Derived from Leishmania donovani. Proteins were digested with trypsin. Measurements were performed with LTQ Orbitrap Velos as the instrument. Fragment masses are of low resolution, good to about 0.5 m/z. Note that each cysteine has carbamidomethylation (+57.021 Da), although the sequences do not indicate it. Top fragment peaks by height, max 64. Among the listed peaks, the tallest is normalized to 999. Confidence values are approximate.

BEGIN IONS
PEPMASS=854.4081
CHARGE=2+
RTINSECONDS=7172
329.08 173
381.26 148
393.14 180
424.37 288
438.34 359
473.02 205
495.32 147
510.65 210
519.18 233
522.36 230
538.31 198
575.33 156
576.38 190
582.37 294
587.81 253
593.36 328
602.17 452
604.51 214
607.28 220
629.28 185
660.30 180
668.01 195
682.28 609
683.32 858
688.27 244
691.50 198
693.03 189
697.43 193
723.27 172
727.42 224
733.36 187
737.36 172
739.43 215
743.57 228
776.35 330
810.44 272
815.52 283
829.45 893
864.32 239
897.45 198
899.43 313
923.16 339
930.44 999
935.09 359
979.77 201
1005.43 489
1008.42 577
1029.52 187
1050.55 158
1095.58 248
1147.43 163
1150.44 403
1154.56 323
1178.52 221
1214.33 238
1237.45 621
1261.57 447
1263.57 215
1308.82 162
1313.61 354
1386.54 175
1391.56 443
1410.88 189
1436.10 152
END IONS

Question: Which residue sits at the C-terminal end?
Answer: R, that is, arginine.

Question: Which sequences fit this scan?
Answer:
1. NAITASGYTFYTNER: very high, 99%

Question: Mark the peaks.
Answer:
| m/z | ion |
|---|---|
| 930.44 | y7 |
| 829.45 | y6 |
| 1237.45 | y10 |
| 682.28 | y5 |
| 1008.42 | b10-H2O |
| 1150.44 | y9 |
| 519.18 | y4 |
| 1386.54 | b13-H2O |

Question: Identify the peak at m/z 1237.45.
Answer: mz=1237.45; ion=y10; description=the last 10 residues (SGYTFYTNER), charge 1+

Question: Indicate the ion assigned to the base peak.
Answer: m/z 930.44: y7, the last 7 residues (TFYTNER), charge 1+.